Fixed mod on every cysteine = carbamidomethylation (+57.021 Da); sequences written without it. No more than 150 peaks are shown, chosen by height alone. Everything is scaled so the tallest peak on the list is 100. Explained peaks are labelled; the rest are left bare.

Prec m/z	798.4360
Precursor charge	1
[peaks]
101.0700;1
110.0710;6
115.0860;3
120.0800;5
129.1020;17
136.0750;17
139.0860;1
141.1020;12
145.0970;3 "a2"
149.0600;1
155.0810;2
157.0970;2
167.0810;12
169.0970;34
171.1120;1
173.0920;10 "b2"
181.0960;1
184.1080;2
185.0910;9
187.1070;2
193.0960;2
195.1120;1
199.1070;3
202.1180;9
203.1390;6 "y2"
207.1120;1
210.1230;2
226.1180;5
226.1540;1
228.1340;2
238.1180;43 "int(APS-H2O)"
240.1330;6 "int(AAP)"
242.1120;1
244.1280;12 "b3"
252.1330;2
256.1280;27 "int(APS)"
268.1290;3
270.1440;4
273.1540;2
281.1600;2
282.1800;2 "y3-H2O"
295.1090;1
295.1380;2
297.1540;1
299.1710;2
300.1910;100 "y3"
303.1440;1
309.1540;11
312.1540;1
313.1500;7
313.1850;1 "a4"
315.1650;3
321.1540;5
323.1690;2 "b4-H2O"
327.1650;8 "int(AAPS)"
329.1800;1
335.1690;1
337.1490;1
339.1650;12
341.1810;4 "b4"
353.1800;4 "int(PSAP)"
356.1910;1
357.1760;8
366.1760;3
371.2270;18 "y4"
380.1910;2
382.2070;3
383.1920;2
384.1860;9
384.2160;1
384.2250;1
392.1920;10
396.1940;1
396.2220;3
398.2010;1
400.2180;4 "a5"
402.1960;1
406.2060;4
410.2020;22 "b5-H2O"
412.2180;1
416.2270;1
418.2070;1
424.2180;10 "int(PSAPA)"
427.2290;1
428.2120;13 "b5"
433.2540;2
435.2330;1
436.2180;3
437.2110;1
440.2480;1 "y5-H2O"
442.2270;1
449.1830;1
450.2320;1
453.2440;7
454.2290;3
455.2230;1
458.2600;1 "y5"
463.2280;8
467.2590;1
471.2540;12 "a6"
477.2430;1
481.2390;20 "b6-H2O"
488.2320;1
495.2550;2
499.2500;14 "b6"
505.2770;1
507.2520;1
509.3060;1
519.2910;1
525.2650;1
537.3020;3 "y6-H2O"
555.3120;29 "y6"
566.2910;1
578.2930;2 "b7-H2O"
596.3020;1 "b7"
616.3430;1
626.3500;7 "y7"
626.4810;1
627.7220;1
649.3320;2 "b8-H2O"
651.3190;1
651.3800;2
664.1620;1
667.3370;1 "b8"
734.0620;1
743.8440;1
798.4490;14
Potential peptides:
1. TAAPSAPAL: 0.99
Precursor mass error: +0.5 ppm
Matched intensity: 54%
Cleavages seen: 7 of 8
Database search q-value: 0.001

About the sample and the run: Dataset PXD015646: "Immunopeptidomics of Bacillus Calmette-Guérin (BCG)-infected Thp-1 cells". Sample details: organism: Homo sapiens infected with Mycobacterium bovis BCG; strain: THP-1; material: macrophage-like cells (PMA-differentiated); treatment: infection with BCG-GFP; extract: HLA class I-bound peptides (W6/32 immunoprecipitation); fraction: pooled even HPLC fractions. The peptides were analyzed without enzymatic digestion. MS/MS acquired on Orbitrap Fusion Lumos.